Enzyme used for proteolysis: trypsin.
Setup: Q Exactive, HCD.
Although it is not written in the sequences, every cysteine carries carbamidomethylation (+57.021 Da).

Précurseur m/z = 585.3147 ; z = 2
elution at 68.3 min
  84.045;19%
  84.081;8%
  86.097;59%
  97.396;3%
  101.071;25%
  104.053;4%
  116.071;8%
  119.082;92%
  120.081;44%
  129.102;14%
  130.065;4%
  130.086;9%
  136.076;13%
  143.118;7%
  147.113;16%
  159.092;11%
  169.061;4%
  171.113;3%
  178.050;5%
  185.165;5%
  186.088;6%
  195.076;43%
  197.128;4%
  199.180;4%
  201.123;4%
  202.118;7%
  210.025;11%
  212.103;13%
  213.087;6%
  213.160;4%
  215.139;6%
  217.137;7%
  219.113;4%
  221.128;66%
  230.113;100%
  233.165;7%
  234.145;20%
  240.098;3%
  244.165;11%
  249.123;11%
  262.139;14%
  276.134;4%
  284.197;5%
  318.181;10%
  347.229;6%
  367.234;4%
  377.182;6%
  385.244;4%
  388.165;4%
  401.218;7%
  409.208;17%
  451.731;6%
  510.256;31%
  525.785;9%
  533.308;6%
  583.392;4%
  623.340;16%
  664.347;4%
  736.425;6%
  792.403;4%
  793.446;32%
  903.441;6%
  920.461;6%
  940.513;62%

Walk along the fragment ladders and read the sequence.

The uncharged mass of the precursor at m/z 585.3147 (2+) is 1168.615 Da.

y ions in order from the C-terminus, measured from water plus a proton (19.018):
y1 147.113: +128.095 = K
y2 262.139: +115.026 = D
y3 409.208: +147.069 = F
y4 510.256: +101.048 = T
y5 623.340: +113.084 = L/I
y6 736.425: +113.085 = L/I
y7 793.446: +57.021 = G
y8 940.513: +147.067 = F
Interval from the last y ion to the full peptide (MH+): 229.11 = possibly Q + T (order not shown)

We read the b series from the N-terminus, starting from a proton (1.007):
b2 230.113: +229.106 = possibly Q + T (order not shown)
b3 377.182: +147.069 = F

That gives [229.106]FGLLTFDK; these steps do not settle the rest. Mass does not tell L from I, so L stands for either.

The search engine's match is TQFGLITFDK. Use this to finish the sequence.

TQ accounts for the 229.106 gap (calc. 229.106).
Whole peptide: calculated 1168.613 Da, measured 1168.615.

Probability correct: 99%
Fragment ions:
147.11  y1 +K
262.14  y2 +D
409.21  y3 +F
510.26  y4 +T
623.34  y5 +I
736.43  y6 +L
793.45  y7 +G
940.51  y8 +F
230.11  b2 +TQ
377.18  b3 +F
129.10  y1-H2O
130.09  y1-NH3
525.79  y9-H2O 2+
212.10  b2-H2O
213.09  b2-NH3
202.12  a2
143.12  int(GL-CO)
171.11  int(GL)
197.13  int(IT-H2O)
215.14  int(IT)
221.13  int(TF-CO)
249.12  int(TF)
276.13  int(QF)
284.20  int(GLI)
318.18  int(FGL)
385.24  int(GLIT)
84.05  imm(Q-NH3)
84.08  imm(K-NH3)
86.10  imm(L/I)
101.07  imm(Q)
120.08  imm(F)